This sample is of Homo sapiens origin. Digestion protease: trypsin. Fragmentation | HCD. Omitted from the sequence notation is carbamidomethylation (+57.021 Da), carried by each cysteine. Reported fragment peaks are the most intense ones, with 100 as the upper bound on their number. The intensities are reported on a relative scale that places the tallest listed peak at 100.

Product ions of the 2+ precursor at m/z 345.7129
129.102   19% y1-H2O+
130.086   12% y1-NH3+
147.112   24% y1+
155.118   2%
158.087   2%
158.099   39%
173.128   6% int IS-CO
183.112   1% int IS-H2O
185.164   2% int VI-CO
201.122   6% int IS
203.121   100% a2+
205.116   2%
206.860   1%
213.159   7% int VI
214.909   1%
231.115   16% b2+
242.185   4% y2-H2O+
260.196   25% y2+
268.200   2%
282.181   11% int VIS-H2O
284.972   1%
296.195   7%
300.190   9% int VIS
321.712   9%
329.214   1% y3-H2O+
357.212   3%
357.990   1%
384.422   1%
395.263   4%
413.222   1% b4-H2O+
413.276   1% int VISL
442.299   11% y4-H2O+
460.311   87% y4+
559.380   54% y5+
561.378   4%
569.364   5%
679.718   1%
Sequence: MVISLK
Confidence in the match: 45%
Lower-ranked matches: MVLSLK, 45%
I/L variants: identical fragment masses.
Precursor neutral mass: 689.411 Da